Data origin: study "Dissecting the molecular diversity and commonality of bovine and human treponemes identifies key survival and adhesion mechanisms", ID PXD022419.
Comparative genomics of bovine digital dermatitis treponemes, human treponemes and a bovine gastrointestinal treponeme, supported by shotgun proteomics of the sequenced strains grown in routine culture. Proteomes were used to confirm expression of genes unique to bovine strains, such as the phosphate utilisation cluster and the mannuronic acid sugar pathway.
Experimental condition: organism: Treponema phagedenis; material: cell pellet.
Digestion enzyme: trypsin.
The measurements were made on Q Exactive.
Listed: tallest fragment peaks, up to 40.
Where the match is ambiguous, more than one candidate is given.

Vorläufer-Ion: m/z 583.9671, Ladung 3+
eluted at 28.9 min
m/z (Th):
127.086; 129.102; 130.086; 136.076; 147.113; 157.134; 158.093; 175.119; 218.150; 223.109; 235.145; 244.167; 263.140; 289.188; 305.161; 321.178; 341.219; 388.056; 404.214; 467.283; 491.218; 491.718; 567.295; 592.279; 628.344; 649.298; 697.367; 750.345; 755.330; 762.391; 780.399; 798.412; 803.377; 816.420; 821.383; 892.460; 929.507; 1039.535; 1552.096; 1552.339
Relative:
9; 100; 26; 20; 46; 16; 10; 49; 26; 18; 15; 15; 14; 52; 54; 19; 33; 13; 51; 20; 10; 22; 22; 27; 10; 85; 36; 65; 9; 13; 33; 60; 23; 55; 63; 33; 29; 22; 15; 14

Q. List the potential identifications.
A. KSIAGGNSTLATGGMN[Deamidated]AAK (prob. 99%)

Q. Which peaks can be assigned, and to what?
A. y1-H2O (129.10); y7 (649.30); y8 (750.35); y9 (821.38); b9-H2O (798.41); b9 (816.42); y3 (289.19); y4 (404.21); y1 (147.11); b8-H2O (697.37); b10 (929.51); y6 (592.28); y1-NH3 (130.09); y2 (218.15); y9-H2O (803.38); b7 (628.34)

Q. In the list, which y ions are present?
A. y1, y2, y3, y4, y6, y7, y8 and y9.

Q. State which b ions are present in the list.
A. b7, b9 and b10.